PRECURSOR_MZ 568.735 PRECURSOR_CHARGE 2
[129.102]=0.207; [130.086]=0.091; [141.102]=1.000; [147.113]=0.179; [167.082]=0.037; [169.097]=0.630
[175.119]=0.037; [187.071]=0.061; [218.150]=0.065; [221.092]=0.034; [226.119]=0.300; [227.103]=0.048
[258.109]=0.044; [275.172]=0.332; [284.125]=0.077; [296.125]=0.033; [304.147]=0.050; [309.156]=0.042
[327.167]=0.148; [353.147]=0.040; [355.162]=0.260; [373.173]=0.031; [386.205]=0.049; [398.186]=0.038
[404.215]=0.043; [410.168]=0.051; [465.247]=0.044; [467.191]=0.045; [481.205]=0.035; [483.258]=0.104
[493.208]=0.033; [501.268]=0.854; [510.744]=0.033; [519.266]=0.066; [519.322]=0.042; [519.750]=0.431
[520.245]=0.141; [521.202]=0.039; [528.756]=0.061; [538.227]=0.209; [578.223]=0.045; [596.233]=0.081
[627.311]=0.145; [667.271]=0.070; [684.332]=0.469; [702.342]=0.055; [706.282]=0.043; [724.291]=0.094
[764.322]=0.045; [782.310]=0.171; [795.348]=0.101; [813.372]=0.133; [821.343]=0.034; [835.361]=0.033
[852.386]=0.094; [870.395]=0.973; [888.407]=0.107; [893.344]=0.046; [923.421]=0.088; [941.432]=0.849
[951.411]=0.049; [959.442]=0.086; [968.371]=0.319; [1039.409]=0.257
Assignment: PAGEGGS[+79.9663]PEGAK (confidence 99%)
Modified residues: phosphorylation on S7; Elemental formula: C43H70N13O21P; Intensity explained: 82%
Labelled peaks: 141.102 -> a2, 870.395 -> y10-98, 501.268 -> y5, 941.432 -> y11-98, 169.097 -> b2, 684.332 -> y8-98, 519.750 -> parent-98(2+), 275.172 -> y3, 968.371 -> y10, 226.119 -> b3, 355.162 -> b4, 1039.409 -> y11, 538.227 -> b7-98, 129.102 -> y1-18, 147.113 -> y1, 782.310 -> y8, 327.167 -> a4, 627.311 -> y7-98, 813.372 -> y9-98, 483.258 -> y5-18, 130.086 -> y1-17, 284.125 -> int. PEG, 218.150 -> y2, 187.071 -> int. GE, 386.205 -> y4-18, 227.103 -> int. PE, 893.344 -> y9-18, 764.322 -> b9-98, 258.109 -> int. AGE, 404.215 -> y4, 821.343 -> b10-98

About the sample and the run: organism=Mus musculus. Sample details: strain: C57; material: sensorimotor cortex homogenate; treatment: alpha-synuclein preformed fibrils; time: 3 months post-injection; extract: phosphopeptide enrichment (PolyMAC). Protease: trypsin. Acquisition: HCD on Orbitrap Fusion Lumos.